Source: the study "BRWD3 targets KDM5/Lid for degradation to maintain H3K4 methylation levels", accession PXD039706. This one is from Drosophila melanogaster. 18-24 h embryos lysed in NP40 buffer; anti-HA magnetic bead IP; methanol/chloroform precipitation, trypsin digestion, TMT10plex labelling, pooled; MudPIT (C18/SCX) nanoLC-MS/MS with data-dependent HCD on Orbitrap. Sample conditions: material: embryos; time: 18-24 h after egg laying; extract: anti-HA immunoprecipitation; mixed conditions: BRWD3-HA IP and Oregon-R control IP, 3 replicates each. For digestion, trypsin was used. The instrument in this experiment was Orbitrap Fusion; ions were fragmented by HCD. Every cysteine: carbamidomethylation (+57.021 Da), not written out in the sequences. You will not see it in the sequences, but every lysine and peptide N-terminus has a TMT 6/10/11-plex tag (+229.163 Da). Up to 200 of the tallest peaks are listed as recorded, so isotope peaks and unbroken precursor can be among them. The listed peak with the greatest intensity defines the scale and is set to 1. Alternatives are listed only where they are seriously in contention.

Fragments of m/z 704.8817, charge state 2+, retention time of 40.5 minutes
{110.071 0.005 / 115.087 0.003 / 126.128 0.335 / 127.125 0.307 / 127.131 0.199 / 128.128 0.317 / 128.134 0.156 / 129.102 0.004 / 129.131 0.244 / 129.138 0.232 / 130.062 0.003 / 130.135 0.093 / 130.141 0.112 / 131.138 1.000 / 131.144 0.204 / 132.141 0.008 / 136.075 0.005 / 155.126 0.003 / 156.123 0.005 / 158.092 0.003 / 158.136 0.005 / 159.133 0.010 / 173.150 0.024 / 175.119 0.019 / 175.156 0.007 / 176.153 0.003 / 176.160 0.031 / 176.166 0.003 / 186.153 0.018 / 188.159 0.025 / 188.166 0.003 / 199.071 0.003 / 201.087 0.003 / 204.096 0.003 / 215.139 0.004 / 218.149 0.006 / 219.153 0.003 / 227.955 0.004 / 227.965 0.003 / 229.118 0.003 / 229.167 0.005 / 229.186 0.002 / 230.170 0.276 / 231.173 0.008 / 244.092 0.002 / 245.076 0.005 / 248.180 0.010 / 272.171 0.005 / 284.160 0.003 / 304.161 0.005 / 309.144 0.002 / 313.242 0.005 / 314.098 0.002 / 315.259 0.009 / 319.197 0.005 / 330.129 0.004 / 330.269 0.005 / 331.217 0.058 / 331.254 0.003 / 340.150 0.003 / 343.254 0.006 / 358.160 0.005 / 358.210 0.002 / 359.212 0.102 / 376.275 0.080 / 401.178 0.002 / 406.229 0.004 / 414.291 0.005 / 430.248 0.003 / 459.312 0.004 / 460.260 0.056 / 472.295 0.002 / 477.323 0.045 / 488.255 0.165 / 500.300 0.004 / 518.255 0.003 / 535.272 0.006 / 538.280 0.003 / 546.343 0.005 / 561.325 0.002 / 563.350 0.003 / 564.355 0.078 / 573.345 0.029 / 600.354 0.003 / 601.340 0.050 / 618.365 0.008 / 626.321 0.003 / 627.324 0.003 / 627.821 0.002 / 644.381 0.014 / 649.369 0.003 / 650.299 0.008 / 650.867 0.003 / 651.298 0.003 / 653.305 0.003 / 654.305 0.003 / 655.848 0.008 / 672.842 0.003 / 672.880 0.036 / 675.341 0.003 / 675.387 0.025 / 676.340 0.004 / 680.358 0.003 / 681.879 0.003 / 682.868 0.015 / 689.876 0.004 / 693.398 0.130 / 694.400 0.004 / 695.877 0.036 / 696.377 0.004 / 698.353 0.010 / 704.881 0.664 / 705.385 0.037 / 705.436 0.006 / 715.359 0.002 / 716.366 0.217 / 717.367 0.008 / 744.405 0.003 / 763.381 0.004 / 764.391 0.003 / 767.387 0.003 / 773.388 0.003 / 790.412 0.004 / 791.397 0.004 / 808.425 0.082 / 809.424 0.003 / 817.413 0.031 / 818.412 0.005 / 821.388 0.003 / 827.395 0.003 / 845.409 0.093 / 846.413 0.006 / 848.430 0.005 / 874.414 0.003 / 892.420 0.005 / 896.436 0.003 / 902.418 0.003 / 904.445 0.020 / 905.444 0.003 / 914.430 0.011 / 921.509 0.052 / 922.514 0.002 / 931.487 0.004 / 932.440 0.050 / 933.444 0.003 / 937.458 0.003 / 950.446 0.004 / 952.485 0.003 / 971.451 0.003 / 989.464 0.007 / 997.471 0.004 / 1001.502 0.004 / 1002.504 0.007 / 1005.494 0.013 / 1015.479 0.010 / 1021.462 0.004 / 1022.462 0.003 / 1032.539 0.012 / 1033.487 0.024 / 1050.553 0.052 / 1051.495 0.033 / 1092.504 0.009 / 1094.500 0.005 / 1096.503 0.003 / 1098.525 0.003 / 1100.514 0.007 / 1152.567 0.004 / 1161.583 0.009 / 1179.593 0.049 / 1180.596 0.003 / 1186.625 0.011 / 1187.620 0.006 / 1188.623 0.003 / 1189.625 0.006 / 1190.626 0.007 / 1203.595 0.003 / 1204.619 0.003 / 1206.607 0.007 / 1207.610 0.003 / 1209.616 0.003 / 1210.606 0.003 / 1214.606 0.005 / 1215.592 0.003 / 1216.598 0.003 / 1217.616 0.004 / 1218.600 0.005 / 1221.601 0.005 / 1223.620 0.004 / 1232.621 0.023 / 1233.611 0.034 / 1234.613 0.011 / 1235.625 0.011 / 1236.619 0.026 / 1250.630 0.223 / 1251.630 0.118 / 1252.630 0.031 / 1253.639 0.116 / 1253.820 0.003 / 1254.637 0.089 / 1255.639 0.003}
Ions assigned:
131.138 → reporter
704.881 → p^2
126.128 → reporter
128.128 → reporter
127.125 → reporter
230.170 → tag ion
129.131 → reporter
129.138 → reporter
716.366 → b4
131.144 → reporter
127.131 → reporter
488.255 → b2
128.134 → reporter
693.398 → y4
130.141 → reporter
359.212 → b1
130.135 → reporter
845.409 → b5
808.425 → y5
376.275 → y1
564.355 → y3
331.217 → a1
460.260 → a2
1050.553 → y7
921.509 → y6
601.340 → b3
932.440 → b6
477.323 → y2
705.385 → p^2 13C
695.877 → p-H2O^2
817.413 → a5
573.345 → a3
675.387 → y4-H2O
1033.487 → b7
904.445 → a6
1005.494 → a7
1032.539 → y7-H2O
914.430 → b6-H2O
1015.479 → b7-H2O
698.353 → b4-H2O
132.141 → reporter 13C
717.367 → b4 13C
231.173 → tag ion 13C
846.413 → b5 13C
358.160 → int(EID)
546.343 → y3-H2O
245.076 → int(DE)
818.412 → a5 13C
694.400 → y4 13C
696.377 → p-H2O^2 13C
790.412 → y5-H2O
791.397 → y5-NH3
459.312 → y2-H2O
905.444 → a6 13C
229.118 → int(ID)
809.424 → y5 13C
340.150 → int(EID-H2O)
827.395 → b5-H2O
933.444 → b6 13C
922.514 → y6 13C
Best match: EEIDESTK [0.99]
Mods: only the fixed ones
Mass error: -0.7 ppm
Matched intensity: 80%
Organism: Drosophila melanogaster
Measured neutral mass: 1407.749 Da